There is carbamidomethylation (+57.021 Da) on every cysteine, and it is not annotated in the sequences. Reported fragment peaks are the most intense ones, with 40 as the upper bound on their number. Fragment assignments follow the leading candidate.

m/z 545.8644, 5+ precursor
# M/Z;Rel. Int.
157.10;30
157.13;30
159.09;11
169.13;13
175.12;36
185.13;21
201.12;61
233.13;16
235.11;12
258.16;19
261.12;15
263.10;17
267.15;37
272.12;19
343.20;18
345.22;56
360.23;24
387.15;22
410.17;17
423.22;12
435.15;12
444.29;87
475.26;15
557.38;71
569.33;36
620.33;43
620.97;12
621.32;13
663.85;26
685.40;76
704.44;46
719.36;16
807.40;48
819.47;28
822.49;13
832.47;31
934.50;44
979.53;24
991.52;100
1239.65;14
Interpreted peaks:
569.33 y(5)
410.17 b(3)
934.50 y(8)-H2O
267.15 a(2)
Rank 1: FFDIDDISDHRSDLPHM[+15.9949]VPPVEK - possible
Precursor neutral mass: 2724.286 Da

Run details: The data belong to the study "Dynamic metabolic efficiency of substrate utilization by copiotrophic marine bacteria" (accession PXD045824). The study's record names Alteromonas macleodii and Ruegeria pomeroyi DSS-3. Proteins were cut into peptides with trypsin. MS/MS acquired on Orbitrap Fusion.